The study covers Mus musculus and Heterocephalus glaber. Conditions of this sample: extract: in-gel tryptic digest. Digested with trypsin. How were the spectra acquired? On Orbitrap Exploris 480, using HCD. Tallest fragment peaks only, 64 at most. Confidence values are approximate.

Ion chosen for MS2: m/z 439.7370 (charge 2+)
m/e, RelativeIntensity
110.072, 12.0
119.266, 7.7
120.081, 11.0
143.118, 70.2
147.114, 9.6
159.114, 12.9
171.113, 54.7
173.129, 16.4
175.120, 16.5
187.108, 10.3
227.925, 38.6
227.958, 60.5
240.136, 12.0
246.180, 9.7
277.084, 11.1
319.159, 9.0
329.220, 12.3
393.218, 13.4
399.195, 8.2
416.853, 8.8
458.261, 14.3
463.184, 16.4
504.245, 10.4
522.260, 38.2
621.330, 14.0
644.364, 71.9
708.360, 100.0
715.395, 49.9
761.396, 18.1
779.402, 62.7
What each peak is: {"147.114": "y1 +K", "246.180": "y2 +V", "393.218": "y3 +M(ox)", "522.260": "y4 +E", "621.330": "y5 +V", "708.360": "y6 +S", "779.402": "y7 +A", "171.113": "b2 +VA", "329.220": "y3-CH4SO", "458.261": "y4-CH4SO", "504.245": "y4-H2O", "644.364": "y6-CH4SO", "761.396": "y7-H2O", "240.136": "b3-H2O", "143.118": "a2", "159.114": "int. SV-CO", "187.108": "int. SV", "277.084": "int. EM(ox)", "463.184": "int. SVEM(ox)"}
Proposed peptide: VASVEM(ox)VK
Estimated confidence: 99%
Calculated monoisotopic mass: 877.4579 Da | Cleavages seen: 7 of 7 | Observed mass: 877.459 Da | Order not shown by the fragments: none